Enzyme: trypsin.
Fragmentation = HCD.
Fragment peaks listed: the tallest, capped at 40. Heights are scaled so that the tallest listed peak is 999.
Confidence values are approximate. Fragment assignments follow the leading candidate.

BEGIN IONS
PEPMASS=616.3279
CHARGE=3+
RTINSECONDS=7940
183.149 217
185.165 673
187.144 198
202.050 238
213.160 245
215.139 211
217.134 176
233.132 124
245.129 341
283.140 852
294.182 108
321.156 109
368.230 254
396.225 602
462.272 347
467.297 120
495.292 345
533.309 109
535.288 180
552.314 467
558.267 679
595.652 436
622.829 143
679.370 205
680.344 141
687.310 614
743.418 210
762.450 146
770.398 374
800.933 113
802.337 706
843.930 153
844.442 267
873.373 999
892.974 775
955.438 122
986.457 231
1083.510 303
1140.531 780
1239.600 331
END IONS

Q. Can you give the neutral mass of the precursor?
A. Computed: 1845.962 Da. Method: (m/z − 1.00728) × 3.

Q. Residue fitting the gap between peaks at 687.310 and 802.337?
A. Gap: 115.027 | Match: aspartate (D) | Residue mass: 115.027

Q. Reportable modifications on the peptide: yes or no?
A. Nope.

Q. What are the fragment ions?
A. 873.373 = y7, 283.140 = internal-PGQ, 1140.531 = y10, 802.337 = y6, 558.267 = y4, 185.165 = a2, 687.310 = y5, 396.225 = internal-PGQI, 552.314 = internal-PGQIVG, 495.292 = b5, 1239.600 = y11, 1083.510 = y9, 213.160 = b2, 986.457 = y8, 467.297 = a5, 321.156 = y2-NH3

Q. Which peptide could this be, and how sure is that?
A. LVPGQIVGPIADEGYYR
Probability correct: 99%